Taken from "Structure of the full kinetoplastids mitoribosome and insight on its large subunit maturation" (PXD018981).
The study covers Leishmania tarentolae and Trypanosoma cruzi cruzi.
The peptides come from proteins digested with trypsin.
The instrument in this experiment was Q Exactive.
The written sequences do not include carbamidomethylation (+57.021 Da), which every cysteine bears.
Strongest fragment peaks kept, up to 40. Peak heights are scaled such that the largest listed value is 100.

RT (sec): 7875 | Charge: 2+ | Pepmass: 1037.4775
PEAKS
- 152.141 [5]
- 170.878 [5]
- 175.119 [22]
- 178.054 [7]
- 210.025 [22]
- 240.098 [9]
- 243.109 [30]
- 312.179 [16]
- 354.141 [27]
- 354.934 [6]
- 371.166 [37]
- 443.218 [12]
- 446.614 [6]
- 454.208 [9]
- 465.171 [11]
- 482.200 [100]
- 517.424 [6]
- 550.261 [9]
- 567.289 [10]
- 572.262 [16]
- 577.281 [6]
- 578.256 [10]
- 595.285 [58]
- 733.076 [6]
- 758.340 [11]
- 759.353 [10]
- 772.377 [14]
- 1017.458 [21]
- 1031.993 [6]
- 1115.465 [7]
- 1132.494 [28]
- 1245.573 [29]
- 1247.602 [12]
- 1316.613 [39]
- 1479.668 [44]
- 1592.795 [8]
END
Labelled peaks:
175.12 → y1
312.18 → y2
443.22 → y3
572.26 → y4
772.38 → y6
1017.46 → y8
1132.49 → y9
1245.57 → y10
1316.61 → y11
1479.67 → y12
240.10 → b2
354.14 → b3
482.20 → b4
595.29 → b5
758.34 → b6
1115.47 → y9-NH3
465.17 → b4-NH3
578.26 → b5-NH3
454.21 → a4
567.29 → a5
243.11 → internal-QN
371.17 → internal-QNQ
Suggested sequence: [-17.0265]-QQNQLYALDNMSIEMHR
Estimated probability: 0.99
Formula: C87H136N26O29S2
Explained intensity: 83%
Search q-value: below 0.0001
From protein: Mitochondrial ribosomal protein S18 (LtaPh_3623400, A0A640KWC9)
Taxon: Leishmania tarentolae
Measured neutral mass: 2072.940 Da